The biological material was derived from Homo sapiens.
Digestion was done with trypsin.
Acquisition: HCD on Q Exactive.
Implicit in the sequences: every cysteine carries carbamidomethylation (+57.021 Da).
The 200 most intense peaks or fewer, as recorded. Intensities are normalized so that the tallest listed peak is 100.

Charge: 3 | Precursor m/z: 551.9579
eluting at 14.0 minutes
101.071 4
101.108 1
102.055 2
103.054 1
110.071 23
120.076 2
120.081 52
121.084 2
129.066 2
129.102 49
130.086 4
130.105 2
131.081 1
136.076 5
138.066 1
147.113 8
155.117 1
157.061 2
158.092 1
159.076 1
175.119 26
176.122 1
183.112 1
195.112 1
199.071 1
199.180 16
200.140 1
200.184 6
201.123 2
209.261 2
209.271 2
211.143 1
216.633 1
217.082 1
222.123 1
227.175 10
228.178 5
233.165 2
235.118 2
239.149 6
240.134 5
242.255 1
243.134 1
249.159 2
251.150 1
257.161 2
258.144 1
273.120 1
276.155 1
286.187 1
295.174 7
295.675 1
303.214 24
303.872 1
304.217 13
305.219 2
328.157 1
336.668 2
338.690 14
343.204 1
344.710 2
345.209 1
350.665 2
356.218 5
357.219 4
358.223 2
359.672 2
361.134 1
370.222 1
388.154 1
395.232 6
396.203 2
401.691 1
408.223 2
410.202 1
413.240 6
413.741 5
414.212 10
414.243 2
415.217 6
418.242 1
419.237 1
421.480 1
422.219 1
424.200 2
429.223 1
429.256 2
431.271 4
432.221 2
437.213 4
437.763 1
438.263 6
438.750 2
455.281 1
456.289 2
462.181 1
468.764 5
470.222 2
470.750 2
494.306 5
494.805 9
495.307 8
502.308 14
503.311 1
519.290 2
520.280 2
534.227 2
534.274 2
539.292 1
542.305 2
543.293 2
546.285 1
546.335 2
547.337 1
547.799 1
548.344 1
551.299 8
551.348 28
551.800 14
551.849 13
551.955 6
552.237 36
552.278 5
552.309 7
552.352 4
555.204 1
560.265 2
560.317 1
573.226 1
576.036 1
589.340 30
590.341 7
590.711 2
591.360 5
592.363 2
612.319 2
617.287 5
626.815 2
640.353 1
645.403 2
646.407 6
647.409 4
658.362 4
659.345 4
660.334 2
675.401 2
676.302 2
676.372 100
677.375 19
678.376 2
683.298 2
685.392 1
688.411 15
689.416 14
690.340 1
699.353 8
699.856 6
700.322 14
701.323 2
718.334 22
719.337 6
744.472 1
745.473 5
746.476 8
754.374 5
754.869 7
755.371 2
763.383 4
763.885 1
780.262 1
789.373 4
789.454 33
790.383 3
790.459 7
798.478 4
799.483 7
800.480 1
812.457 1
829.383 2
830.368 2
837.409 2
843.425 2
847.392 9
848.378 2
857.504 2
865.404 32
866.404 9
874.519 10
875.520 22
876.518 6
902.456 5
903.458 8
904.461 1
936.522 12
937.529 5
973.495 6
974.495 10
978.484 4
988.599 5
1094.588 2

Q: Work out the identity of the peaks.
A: 175.119 is y1 | 303.214 is y2 | 431.271 is y3 | 502.308 is y4 | 589.340 is y5 | 295.174 is y5++ | 676.372 is y6 | 338.690 is y6++ | 789.454 is y7 | 395.232 is y7++ | 936.522 is y8 | 468.764 is y8++ | 519.290 is y9++ | 1094.588 is y10 | 547.799 is y10++ | 612.319 is y11++ | 699.353 is y13++ | 763.383 is y14++ | 257.161 is b2 | 560.265 is b5 | 617.287 is b6 | 718.334 is b7 | 359.672 is b7++ | 865.404 is b8 | 978.484 is b9 | 158.092 is y1-NH3 | 286.187 is y2-NH3 | 658.362 is y6-H2O | 659.345 is y6-NH3 | 539.292 is y10-NH3++ | 690.340 is y13-H2O++ | 754.374 is y14-H2O++ | 754.869 is y14-NH3++ | 239.149 is b2-H2O | 240.134 is b2-NH3 | 120.081 is b2-H2O++ | 700.322 is b7-H2O | 350.665 is b7-H2O++ | 847.392 is b8-H2O | 848.378 is b8-NH3 | 424.200 is b8-H2O++ | 101.108 is a1 | 837.409 is a8 | 546.285 is precursor-NH3+++ | 551.955 is precursor+++ | 131.081 is internal GT-CO | 159.076 is internal GT | 183.112 is internal LS-H2O | 199.071 is internal SE-H2O | 201.123 is internal LS | 217.082 is internal SE | 361.134 is internal SSEG | 101.071 is immonium Q | 102.055 is immonium E | 176.122 is y1 iso1 | 295.675 is y5++ iso1 | 503.311 is y4 iso1 | 590.341 is y5 iso1 | 677.375 is y6 iso1 | 678.376 is y6 iso2 | 699.856 is y13++ iso1 | 701.323 is b7-H2O iso1 | 719.337 is b7 iso1 | 755.371 is y14-NH3++ iso1 | 763.885 is y14++ iso1 | 790.459 is y7 iso1 | 866.404 is b8 iso1 | 937.529 is y8 iso1

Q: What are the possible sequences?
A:
* KQSSEGTFLSSAQKR [0.99]

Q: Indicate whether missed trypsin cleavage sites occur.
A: Uncut after K1 and K14; total 2.